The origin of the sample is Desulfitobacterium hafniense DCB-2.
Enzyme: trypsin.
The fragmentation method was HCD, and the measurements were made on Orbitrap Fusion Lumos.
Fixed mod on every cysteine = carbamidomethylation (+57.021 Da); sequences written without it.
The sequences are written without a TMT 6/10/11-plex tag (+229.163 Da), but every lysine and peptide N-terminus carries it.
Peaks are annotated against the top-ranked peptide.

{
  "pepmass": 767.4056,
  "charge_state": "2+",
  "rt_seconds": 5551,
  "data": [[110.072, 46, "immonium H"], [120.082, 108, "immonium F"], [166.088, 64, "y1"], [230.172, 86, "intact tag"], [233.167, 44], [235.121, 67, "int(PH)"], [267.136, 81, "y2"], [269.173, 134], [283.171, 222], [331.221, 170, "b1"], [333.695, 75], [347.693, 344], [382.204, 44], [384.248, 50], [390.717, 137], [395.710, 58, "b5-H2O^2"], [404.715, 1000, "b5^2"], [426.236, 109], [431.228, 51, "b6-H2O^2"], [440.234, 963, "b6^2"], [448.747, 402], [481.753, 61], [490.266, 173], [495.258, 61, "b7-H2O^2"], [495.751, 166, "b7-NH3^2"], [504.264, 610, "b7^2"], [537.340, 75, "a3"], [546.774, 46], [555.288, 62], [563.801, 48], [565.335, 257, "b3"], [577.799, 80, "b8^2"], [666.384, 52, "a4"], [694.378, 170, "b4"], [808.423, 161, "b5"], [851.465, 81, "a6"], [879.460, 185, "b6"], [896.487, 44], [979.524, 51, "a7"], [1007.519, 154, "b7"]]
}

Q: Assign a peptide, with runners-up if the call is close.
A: TPHENAQFLTF
Est. probability: 0.99
Alternatives: -